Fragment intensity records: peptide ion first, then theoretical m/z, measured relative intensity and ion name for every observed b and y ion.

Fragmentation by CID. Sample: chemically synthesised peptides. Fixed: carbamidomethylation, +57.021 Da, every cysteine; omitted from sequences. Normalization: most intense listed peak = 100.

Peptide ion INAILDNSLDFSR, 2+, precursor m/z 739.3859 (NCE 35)
228.134; 9.6 (b2)
262.151; 6.8 (y2)
299.171; 34.4 (b3)
409.219; 17.5 (y3)
412.255; 34.2 (b4)
477.220; 0.1 (y8(2+))
524.246; 29.9 (y4)
525.340; 18.8 (b5)
533.762; 2.2 (y9(2+))
625.822; 8.4 (y11(2+))
637.330; 13.0 (y5)
640.366; 10.6 (b6)
682.844; 1.8 (y12(2+))
724.362; 18.1 (y6)
754.409; 2.7 (b7)
838.405; 23.8 (y7)
841.441; 4.8 (b8)
953.432; 70.2 (y8)
954.525; 33.9 (b9)
1066.516; 100.0 (y9)
1069.552; 11.5 (b10)
1179.600; 20.2 (y10)
1216.621; 7.2 (b11)
1250.638; 19.0 (y11)
1303.653; 3.2 (b12)
1364.680; 0.6 (y12)

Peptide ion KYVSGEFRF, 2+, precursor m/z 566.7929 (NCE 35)
166.086; 0.3 (y1)
292.166; 12.7 (b2)
322.187; 3.8 (y2)
328.164; 0.3 (y5(2+))
391.234; 13.6 (b3)
421.214; 0.7 (y7(2+))
469.256; 38.5 (y3)
478.266; 6.8 (b4)
484.253; 22.1 (b8(2+))
502.745; 3.0 (y8(2+))
535.287; 2.8 (b5)
598.298; 3.6 (y4)
655.320; 24.3 (y5)
664.330; 18.9 (b6)
742.352; 84.9 (y6)
811.398; 1.8 (b7)
841.420; 97.9 (y7)
967.500; 0.1 (b8)
1004.484; 100.0 (y8)

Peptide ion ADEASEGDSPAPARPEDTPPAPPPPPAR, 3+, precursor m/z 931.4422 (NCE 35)
269.161; 0.8 (y5(2+))
316.114; 2.6 (b3)
317.687; 2.7 (y6(2+))
343.209; 1.1 (y3)
366.214; 17.3 (y7(2+))
387.151; 1.9 (b4)
401.732; 0.3 (y8(2+))
440.262; 5.4 (y4)
450.259; 0.9 (y9(2+))
474.183; 2.0 (b5)
498.785; 100.0 (y10(2+))
537.314; 10.6 (y5)
549.309; 5.0 (y11(2+))
603.226; 3.5 (b6)
606.822; 0.7 (y12(2+))
634.367; 14.7 (y6)
660.247; 2.0 (b7)
671.344; 0.3 (y13(2+))
677.797; 3.0 (b14(2+))
719.870; 11.9 (y14(2+))
726.323; 0.3 (b15(2+))
731.420; 69.5 (y7)
775.274; 9.6 (b8)
797.920; 21.5 (y15(2+))
802.457; 9.4 (y8)
833.439; 2.6 (y16(2+))
848.358; 3.2 (b17(2+))
862.306; 14.2 (b9)
881.965; 71.9 (y17(2+))
898.882; 15.2 (b18(2+))
899.510; 52.2 (y9)
917.484; 5.9 (y18(2+))
947.409; 5.1 (b19(2+))
959.359; 1.3 (b10)
966.010; 71.3 (y19(2+))
995.935; 2.1 (b20(2+))
996.562; 29.9 (y10)
1009.526; 41.6 (y20(2+))
1030.396; 17.3 (b11)
1031.453; 64.6 (b21(2+))
1067.040; 12.2 (y21(2+))
1079.980; 7.3 (b22(2+))
1095.551; 45.4 (y22(2+))
1097.610; 6.8 (y11)
1127.449; 0.8 (b12)
1128.506; 3.9 (b23(2+))
1160.072; 17.7 (y23(2+))
1177.033; 1.6 (b24(2+))
1198.486; 5.2 (b13)
1203.588; 18.2 (y24(2+))
1212.637; 1.3 (y12)
1225.559; 1.2 (b25(2+))
1239.106; 3.6 (y25(2+))
1303.628; 0.9 (y26(2+))
1309.604; 1.3 (b27(2+))
1341.680; 0.3 (y13)
1354.587; 8.2 (b14)
1438.733; 2.6 (y14)
1451.640; 0.2 (b15)
1580.682; 0.9 (b16)
1695.709; 2.6 (b17)
1762.923; 0.1 (y17)
1796.757; 22.2 (b18)
1893.810; 0.1 (b19)

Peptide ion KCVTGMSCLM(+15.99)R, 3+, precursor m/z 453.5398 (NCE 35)
145.070; 0.2 (b2(2+))
175.119; 20.8 (y1)
218.123; 3.3 (y3(2+))
245.128; 0.5 (b4(2+))
273.639; 2.5 (b5(2+))
289.133; 6.7 (b2)
298.138; 20.4 (y4(2+))
322.154; 35.0 (y2)
339.159; 16.8 (b6(2+))
341.654; 84.0 (y5(2+))
382.675; 51.1 (b7(2+))
388.201; 14.3 (b3)
407.174; 13.6 (y6(2+))
435.238; 100.0 (y3)
462.690; 15.4 (b8(2+))
486.209; 9.9 (y8(2+))
489.249; 8.6 (b4)
519.232; 31.7 (b9(2+))
546.270; 39.9 (b5)
592.750; 21.4 (b10(2+))
595.269; 59.2 (y4)
677.311; 59.6 (b6)
682.301; 54.2 (y5)
764.343; 10.3 (b7)
813.342; 0.5 (y6)
870.363; 0.2 (y7)
924.374; 1.8 (b8)
1037.458; 0.4 (b9)

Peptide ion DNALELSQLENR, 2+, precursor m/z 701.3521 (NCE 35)
230.077; 16.2 (b2)
289.162; 34.6 (y2)
301.114; 29.2 (b3)
414.198; 24.0 (b4)
418.204; 43.8 (y3)
430.235; 0.9 (y7(2+))
531.289; 63.1 (y4)
543.241; 32.4 (b5)
551.299; 2.3 (y9(2+))
586.817; 3.2 (y10(2+))
643.839; 3.8 (y11(2+))
656.325; 46.2 (b6)
659.347; 39.5 (y5)
743.357; 17.2 (b7)
746.379; 100.0 (y6)
859.463; 68.9 (y7)
871.416; 25.3 (b8)
984.500; 37.5 (b9)
988.506; 67.3 (y8)
1101.590; 13.8 (y9)
1113.542; 35.4 (b10)
1172.627; 4.7 (y10)
1227.585; 11.1 (b11)

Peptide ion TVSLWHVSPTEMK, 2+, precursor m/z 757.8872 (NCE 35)
278.153; 11.7 (y2)
288.155; 3.8 (b3)
401.239; 2.0 (b4)
407.196; 1.8 (y3)
412.227; 0.6 (b7(2+))
455.743; 0.8 (b8(2+))
464.731; 8.9 (y8(2+))
504.269; 0.1 (b9(2+))
508.244; 2.8 (y4)
554.793; 0.1 (b10(2+))
557.771; 16.9 (y9(2+))
587.319; 11.2 (b5)
605.296; 36.2 (y5)
614.313; 12.7 (y10(2+))
619.314; 2.3 (b11(2+))
657.829; 87.5 (y11(2+))
684.834; 1.6 (b12(2+))
692.328; 89.9 (y6)
707.363; 4.7 (y12(2+))
724.378; 25.1 (b6)
791.397; 56.0 (y7)
823.446; 47.8 (b7)
910.478; 31.1 (b8)
928.456; 100.0 (y8)
1007.531; 1.1 (b9)
1108.579; 2.6 (b10)
1114.535; 53.0 (y9)
1227.619; 4.8 (y10)
1237.621; 31.6 (b11)
1314.651; 17.1 (y11)
1368.662; 13.5 (b12)
1413.719; 0.1 (y12)

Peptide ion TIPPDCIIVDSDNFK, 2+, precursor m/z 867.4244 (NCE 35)
294.181; 0.1 (y2)
312.192; 0.1 (b3)
408.224; 0.1 (y3)
409.245; 0.1 (b4)
469.235; 0.1 (y8(2+))
523.251; 0.1 (y4)
524.271; 0.1 (b5)
610.283; 0.6 (y5)
663.306; 0.1 (y11(2+))
684.302; 0.1 (b6)
711.832; 0.1 (y12(2+))
725.310; 0.3 (y6)
760.359; 100.0 (y13(2+))
797.386; 0.2 (b7)
816.901; 0.2 (y14(2+))
824.378; 0.5 (y7)
910.470; 0.6 (b8)
937.463; 0.3 (y8)
1009.539; 0.4 (b9)
1050.547; 0.1 (y9)
1124.566; 0.3 (b10)
1210.577; 0.5 (y10)
1211.598; 0.2 (b11)
1325.604; 0.1 (y11)
1326.625; 0.1 (b12)
1422.657; 0.4 (y12)
1440.667; 0.1 (b13)
1519.710; 1.8 (y13)
1587.736; 0.1 (b14)

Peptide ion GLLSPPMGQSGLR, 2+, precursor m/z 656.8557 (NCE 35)
284.197; 3.1 (b3)
288.203; 0.2 (y2)
345.224; 0.9 (y3)
371.229; 13.2 (b4)
423.219; 1.5 (y8(2+))
432.257; 1.7 (y4)
468.282; 2.0 (b5)
471.745; 100.0 (y9(2+))
515.261; 24.4 (y10(2+))
560.315; 1.6 (y5)
565.334; 1.0 (b6)
571.803; 10.6 (y11(2+))
617.337; 3.7 (y6)
628.345; 2.5 (y12(2+))
696.375; 1.5 (b7)
748.377; 1.4 (y7)
753.396; 0.6 (b8)
845.430; 7.5 (y8)
881.455; 1.6 (b9)
942.483; 56.5 (y9)
968.487; 1.1 (b10)
1025.508; 0.4 (b11)
1029.515; 12.7 (y10)
1138.593; 1.0 (b12)
1142.599; 1.0 (y11)
1255.683; 0.1 (y12)

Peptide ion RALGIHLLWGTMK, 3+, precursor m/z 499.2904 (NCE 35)
147.113; 2.4 (y1)
171.118; 0.3 (b3(2+))
190.104; 1.2 (y3(2+))
218.615; 0.1 (y4(2+))
228.146; 2.3 (b2)
256.171; 1.1 (b5(2+))
278.153; 24.8 (y2)
324.701; 100.0 (b6(2+))
341.230; 1.2 (b3)
368.197; 2.4 (y6(2+))
379.201; 4.7 (y3)
381.243; 55.6 (b7(2+))
398.251; 6.6 (b4)
424.739; 1.5 (y7(2+))
436.222; 13.0 (y4)
437.785; 27.8 (b8(2+))
493.268; 50.6 (y8(2+))
511.335; 51.5 (b5)
530.824; 6.5 (b9(2+))
549.810; 1.6 (y9(2+))
559.335; 12.4 (b10(2+))
578.321; 3.5 (y10(2+))
622.302; 49.4 (y5)
634.863; 8.9 (y11(2+))
648.394; 29.3 (b6)
670.381; 4.6 (y12(2+))
675.379; 7.9 (b12(2+))
735.386; 54.9 (y6)
761.478; 2.9 (b7)
848.470; 31.7 (y7)
874.562; 4.6 (b8)
985.529; 1.4 (y8)
1218.711; 0.2 (b11)